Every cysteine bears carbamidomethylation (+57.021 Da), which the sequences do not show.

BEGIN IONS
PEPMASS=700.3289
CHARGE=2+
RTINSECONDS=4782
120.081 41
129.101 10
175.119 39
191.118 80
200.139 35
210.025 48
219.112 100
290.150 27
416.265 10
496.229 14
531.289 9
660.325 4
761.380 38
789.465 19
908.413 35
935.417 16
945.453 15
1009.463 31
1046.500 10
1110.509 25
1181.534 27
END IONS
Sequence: AFATTM(+15.99)TEDLQR (secure)
Molecular formula: C58H94N16O22S; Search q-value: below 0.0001; Precursor neutral mass: 1398.643 Da
Fragment assignments:
* 120.08 = imm(F)
* 175.12 = y1
* 191.12 = a2
* 219.11 = b2
* 290.15 = b3
* 416.27 = y3
* 496.23 = y8-H2O++
* 531.29 = y4
* 660.33 = y5
* 761.38 = y6
* 908.41 = y7
* 1009.46 = y8
* 1110.51 = y9

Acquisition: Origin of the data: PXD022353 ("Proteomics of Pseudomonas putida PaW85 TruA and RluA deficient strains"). Organism(s): Pseudomonas putida KT2440. Recorded for this sample: strain: PaW85 (KT2440 isogenic); material: whole cells; genotype: rluA deletion; medium: M9 glucose + casamino acids; time: mid-log phase. Protein cleavage by trypsin. Acquisition was done on LTQ Orbitrap XL.